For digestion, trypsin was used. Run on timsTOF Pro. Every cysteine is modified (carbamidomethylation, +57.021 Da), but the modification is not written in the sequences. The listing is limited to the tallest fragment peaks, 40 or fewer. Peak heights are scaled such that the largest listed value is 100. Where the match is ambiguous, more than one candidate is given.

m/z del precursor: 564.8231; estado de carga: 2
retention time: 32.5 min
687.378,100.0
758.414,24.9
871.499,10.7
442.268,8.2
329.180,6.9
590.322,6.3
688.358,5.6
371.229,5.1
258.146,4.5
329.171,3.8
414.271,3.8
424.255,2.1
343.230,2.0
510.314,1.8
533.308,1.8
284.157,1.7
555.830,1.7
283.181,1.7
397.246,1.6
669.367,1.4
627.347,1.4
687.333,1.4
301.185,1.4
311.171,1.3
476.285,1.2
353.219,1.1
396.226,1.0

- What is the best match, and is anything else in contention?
  SGLLAPGGLTSR (0.99)

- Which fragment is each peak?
  258.146 [b3]; 329.180 [internal GGLT]; 353.219 [b4-H2O]; 371.229 [b4]; 414.271 [a5]; 424.255 [b5-H2O]; 442.268 [b5]; 476.285 [y4]; 533.308 [y5]; 590.322 [y6]; 669.367 [y7-H2O]; 687.378 [y7]; 758.414 [y8]; 871.499 [y9]

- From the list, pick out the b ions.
  b3, b4 and b5.

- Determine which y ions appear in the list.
  y4, y5, y6, y7, y8 and y9.

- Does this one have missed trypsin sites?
  No site was missed.